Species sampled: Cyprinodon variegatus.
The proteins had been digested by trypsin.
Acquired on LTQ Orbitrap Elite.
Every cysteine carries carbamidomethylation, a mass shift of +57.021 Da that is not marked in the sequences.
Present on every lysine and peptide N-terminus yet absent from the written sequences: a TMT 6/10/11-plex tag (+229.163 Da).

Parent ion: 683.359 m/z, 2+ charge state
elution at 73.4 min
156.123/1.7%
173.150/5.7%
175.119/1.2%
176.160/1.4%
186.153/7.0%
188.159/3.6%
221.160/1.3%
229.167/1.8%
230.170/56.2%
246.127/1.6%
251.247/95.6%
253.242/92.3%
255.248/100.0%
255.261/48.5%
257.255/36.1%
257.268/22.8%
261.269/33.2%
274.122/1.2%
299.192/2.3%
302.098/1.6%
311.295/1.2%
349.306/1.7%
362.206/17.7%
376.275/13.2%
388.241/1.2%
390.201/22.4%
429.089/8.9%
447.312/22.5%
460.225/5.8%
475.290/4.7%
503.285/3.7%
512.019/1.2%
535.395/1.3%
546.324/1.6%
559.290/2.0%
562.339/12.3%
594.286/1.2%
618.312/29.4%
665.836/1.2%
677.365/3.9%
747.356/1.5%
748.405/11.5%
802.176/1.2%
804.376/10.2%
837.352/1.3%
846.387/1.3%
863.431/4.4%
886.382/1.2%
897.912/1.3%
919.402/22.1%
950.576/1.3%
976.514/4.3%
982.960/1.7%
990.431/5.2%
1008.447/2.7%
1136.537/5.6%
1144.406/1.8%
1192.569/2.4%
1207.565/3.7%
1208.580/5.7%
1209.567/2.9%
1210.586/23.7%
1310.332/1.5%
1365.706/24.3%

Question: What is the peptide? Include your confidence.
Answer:
  CLDADDAK (firm)

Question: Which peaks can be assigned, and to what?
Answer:
230.170: whole tag
302.098: internal DAD
362.206: a1
376.275: y1
390.201: b1
447.312: y2
475.290: a2
503.285: b2
562.339: y3
618.312: b3
677.365: y4
748.405: y5
804.376: b5
863.431: y6
919.402: b6
976.514: y7
990.431: b7
1365.706: prec

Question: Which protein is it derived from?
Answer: Anion exchange protein (A0A3Q2D550), residues 831 to 838 (not unique: other genes encoding it, 2).